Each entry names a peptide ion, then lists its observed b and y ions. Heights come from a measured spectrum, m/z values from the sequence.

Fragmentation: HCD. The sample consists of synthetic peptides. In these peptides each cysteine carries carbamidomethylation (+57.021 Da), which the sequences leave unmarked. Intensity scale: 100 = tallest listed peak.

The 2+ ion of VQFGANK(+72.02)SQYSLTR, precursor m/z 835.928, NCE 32
175.119  23 "y1"
228.134  100 "b2"
375.203  17 "b3"
389.251  13 "y3"
409.214  1 "b7++"
432.224  4 "b4"
476.283  27 "y4"
503.261  3 "b5"
527.780  3 "y8++"
584.801  5 "y9++"
598.291  1 "b10++"
617.304  7 "b6"
639.346  23 "y5"
698.349  1 "b12++"
722.365  8 "y12++"
748.873  2 "b13++"
767.405  20 "y6"
817.420  7 "b7"
854.437  76 "y7"
904.452  1 "b8"
1032.511  1 "b9"
1054.553  27 "y8"
1168.596  39 "y9"
1195.574  1 "b10"
1239.633  19 "y10"
1296.654  48 "y11"
1395.690  1 "b12"
1443.723  62 "y12"
1571.781  2 "y13"

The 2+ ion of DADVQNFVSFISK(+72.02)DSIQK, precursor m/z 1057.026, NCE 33
147.113  14 "y1"
187.071  34 "b2"
275.171  16 "y2"
302.098  100 "b3"
388.255  6 "y3"
401.167  25 "b4"
475.287  25 "y4"
529.225  8 "b5"
590.314  29 "y5"
643.268  8 "b6"
790.337  25 "b7"
790.430  23 "y6"
877.463  60 "y7"
889.405  7 "b8"
990.547  35 "y8"
1137.615  25 "y9"
1224.647  94 "y10"
1323.715  50 "y11"
1470.784  19 "y12"
1584.827  28 "y13"
1712.885  6 "y14"

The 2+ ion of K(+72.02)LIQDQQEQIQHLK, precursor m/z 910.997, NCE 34
147.113  8 "y1"
260.197  18 "y2"
314.207  100 "b2"
397.256  43 "y3"
427.292  65 "b3"
525.314  23 "y4"
638.398  24 "y5"
766.457  15 "y6"
895.500  18 "y7"
1023.558  11 "y8"
1151.617  12 "y9"
1266.644  47 "y10"
1394.702  26 "y11"
1507.786  28 "y12"

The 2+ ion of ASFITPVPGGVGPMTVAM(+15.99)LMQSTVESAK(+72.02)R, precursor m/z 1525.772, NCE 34
175.119  75 "y1"
306.145  99 "b3"
419.229  31 "b4"
446.272  36 "y3"
520.277  80 "b5"
533.304  100 "y4"
617.329  36 "b6"
662.347  35 "y5"
761.415  58 "y6"
949.495  91 "y8"
1077.553  35 "y9"
1208.594  56 "y10"
1321.678  32 "y11"
1468.713  40 "y12"

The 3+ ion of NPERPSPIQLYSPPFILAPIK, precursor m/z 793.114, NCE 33
147.113  30 "y1"
212.103  14 "b2"
249.127  6 "b4++"
260.197  8 "y2"
341.169  4 "b6++"
357.250  40 "y3"
389.696  13 "b7++"
428.287  25 "y4"
446.238  14 "b8++"
449.792  11 "y8++"
497.247  15 "b4"
498.318  70 "y9++"
510.267  56 "b9++"
541.371  15 "y5"
566.809  20 "b10++"
654.455  10 "y6"
681.331  23 "b6"
801.523  10 "y7"
891.468  57 "b8"
898.576  53 "y8"
975.528  13 "b17++"
995.629  100 "y9"
1019.527  49 "b9"
1082.661  76 "y10"
1132.611  28 "b10"
1245.724  40 "y11"
1295.674  15 "b11"
1358.808  16 "y12"
1382.706  30 "b12"

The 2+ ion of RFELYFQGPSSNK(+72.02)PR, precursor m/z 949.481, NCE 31
175.119  100 "y1"
272.172  49 "y2"
304.177  27 "b2"
433.219  28 "b3"
457.738  9 "y8++"
472.288  21 "y3"
586.331  8 "y4"
656.820  11 "b11++"
676.833  6 "y11++"
709.367  16 "b5"
813.899  14 "b13++"
856.435  19 "b6"
857.448  21 "y7"
914.469  30 "y8"
984.494  21 "b7"
1041.515  3 "b8"
1042.528  19 "y9"
1225.600  7 "b10"
1312.632  5 "b11"
1352.659  15 "y11"
1426.675  11 "b12"
1465.743  35 "y12"
1594.786  7 "y13"
1626.791  26 "b13"
1741.854  24 "y14"

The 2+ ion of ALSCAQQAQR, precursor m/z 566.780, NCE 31
175.119  73 "y1"
185.128  49 "b2"
272.160  18 "b3"
303.178  8 "y2"
315.670  3 "y5++"
374.215  44 "y3"
431.203  22 "y7++"
432.191  4 "b4"
474.719  6 "y8++"
502.273  100 "y4"
531.261  21 "y9++"
630.332  37 "y5"
631.287  4 "b6"
701.369  37 "y6"
759.345  5 "b7"
830.383  1 "b8"
861.400  24 "y7"
948.432  56 "y8"

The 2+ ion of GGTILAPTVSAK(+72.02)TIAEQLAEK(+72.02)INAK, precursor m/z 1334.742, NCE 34
147.113  16 "y1"
216.098  62 "b3"
218.150  18 "y2"
329.182  97 "b4"
332.193  88 "y3"
442.266  27 "b5"
445.277  52 "y4"
513.303  37 "b6"
645.393  72 "y5"
774.436  65 "y6"
845.473  65 "y7"
958.557  45 "y8"
1086.615  37 "y9"
1215.658  42 "y10"
1269.705  11 "b13"
1286.695  100 "y11"
1399.779  33 "y12"
1500.827  58 "y13"
1700.943  31 "y14"
1771.980  17 "y15"
1859.012  38 "y16"

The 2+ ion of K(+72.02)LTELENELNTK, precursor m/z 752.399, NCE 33
147.113  19 "y1"
248.160  15 "y2"
314.207  36 "b2"
362.203  22 "y3"
415.255  36 "b3"
475.287  25 "y4"
544.298  4 "b4"
604.330  9 "y5"
628.822  7 "b10++"
718.373  18 "y6"
847.416  24 "y7"
960.500  40 "y8"
1089.542  25 "y9"
1190.590  100 "y10"
1303.674  15 "y11"